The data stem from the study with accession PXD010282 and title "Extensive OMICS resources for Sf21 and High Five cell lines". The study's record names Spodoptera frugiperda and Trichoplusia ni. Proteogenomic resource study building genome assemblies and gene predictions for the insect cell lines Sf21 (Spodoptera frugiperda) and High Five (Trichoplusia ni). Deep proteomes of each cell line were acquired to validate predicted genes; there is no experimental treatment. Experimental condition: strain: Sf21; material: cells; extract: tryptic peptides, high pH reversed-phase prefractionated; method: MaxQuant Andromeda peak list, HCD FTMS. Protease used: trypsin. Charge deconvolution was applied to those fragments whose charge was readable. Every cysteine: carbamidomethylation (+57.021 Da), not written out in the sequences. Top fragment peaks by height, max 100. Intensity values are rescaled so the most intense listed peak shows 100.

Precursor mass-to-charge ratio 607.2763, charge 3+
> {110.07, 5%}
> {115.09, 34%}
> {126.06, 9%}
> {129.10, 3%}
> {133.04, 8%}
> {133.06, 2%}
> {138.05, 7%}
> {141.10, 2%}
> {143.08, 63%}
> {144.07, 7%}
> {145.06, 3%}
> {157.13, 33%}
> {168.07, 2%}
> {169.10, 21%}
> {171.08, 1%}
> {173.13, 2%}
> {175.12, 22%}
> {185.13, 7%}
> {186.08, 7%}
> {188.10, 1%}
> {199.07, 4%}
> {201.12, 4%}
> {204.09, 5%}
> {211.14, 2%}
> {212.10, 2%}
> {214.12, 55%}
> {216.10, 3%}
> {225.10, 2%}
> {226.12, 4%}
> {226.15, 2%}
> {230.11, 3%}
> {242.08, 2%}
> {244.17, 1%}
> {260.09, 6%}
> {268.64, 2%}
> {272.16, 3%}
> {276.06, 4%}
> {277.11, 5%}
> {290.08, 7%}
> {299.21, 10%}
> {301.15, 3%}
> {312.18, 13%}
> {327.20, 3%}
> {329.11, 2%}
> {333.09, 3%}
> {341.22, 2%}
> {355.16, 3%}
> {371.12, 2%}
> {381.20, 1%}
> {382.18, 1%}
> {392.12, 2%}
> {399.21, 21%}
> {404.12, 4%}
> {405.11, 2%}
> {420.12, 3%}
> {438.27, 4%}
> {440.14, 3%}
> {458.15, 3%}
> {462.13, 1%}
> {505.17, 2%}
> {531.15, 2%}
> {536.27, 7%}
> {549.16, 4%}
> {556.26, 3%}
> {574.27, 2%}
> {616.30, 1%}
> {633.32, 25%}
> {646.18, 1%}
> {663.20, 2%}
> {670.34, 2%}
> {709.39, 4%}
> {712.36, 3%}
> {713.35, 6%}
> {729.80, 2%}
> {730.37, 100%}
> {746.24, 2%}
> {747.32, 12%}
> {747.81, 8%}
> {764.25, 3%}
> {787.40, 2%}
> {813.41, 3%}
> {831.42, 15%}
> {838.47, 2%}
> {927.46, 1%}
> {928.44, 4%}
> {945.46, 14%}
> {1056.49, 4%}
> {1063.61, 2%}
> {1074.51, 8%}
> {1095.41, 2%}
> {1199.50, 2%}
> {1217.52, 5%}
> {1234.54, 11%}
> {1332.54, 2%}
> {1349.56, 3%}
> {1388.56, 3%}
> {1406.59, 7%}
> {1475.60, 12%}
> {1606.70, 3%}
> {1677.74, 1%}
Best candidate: AAAISGDCENTPPHSHR
Match probability: 0.99
Mods: only the fixed ones
Mass error: +0.2 ppm
Bonds covered: 15 of 16
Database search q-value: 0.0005
Species: Spodoptera frugiperda
Neutral mass: 1818.807 Da
Residues the ladder does not order: none
Labelled peaks:
730.37,y6
143.08,b2
214.12,b3
115.09,a2
157.13,int AI-28
633.32,y5
175.12,y1
399.21,y3
831.42,y7
945.46,y8
312.18,y2
1475.60,y13-18
1234.54,y10
299.21,a4
133.04,Imm-C(cam)
1074.51,y9
536.27,y4
1406.59,y12
185.13,int AI
290.08,int CE
713.35,y6-17
260.09,int SGD
110.07,Imm-H
1217.52,y10-17
928.44,y8-17
201.12,int IS
1056.49,y9-18
404.12,int CEN
276.06,int DC
1388.56,y12-18
216.10,int NT
712.36,y6-18
1349.56,y11
272.16,int AIS
333.09,int GDC
1606.70,y14
420.12,int SGDC
813.41,y7-18
556.26,int PPHSH
327.20,b4
145.06,int SG
173.13,int IS-28
505.17,int CENT
405.11,int DCE
268.64,y4(2+)
242.08,int SGD-18
225.10,int HS
1332.54,y11-17
381.20,y3-18
616.30,y5-17
1677.74,y15
927.46,y8-18
188.10,int NT-28
382.18,y3-17
462.13,int GDCE